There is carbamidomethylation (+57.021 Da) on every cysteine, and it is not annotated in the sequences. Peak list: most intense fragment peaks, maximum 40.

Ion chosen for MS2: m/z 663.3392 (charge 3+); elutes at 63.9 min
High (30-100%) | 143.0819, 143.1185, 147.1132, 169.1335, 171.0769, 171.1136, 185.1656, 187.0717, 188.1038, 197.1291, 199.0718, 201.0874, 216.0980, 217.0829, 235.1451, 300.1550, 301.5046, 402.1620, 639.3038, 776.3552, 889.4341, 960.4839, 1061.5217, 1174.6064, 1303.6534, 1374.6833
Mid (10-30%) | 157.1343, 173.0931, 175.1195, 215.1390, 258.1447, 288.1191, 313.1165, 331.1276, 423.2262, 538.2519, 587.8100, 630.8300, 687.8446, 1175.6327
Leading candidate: NTDALVAELTALHTDFEK
How sure: 99%
Mods: none
Molecular formula: C87H138N22O31
Theoretical neutral mass: 1986.9898 Da
Error: +3.0 ppm
Explained intensity: 77%
Bond coverage: 14 of 17
Stretches of unproven order: N1-T2, L5-V6, F16-E17
Fragment ions: 143.1185 [int VA-28]; 147.1132 [y1]; 171.1136 [int VA]; 173.0931 [int TA]; 187.0717 [int DA]; 188.1038 [a2]; 197.1291 [int LT-18]; 199.0718 [b2-17]; 201.0874 [int AE]; 215.1390 [int LT]; 216.0980 [b2]; 217.0829 [int TD]; 258.1447 [y2-18]; 288.1191 [int TDA]; 300.1550 [int DAL]; 313.1165 [b3-18]; 331.1276 [b3]; 402.1620 [b4]; 423.2262 [y3]; 538.2519 [y4]; 587.8100 [y10^2]; 639.3038 [y5]; 687.8446 [y12^2]; 776.3552 [y6]; 889.4341 [y7]; 960.4839 [y8]; 1061.5217 [y9]; 1174.6064 [y10]; 1303.6534 [y11]; 1374.6833 [y12]

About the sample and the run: The sample is from Streptomyces peucetius subsp. caesius. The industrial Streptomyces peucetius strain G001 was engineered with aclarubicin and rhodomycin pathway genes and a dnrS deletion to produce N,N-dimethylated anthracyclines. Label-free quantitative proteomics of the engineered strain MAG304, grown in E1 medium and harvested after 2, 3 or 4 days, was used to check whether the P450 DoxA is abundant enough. The proteins underwent trypsin digestion. Acquired on Q Exactive HF with HCD.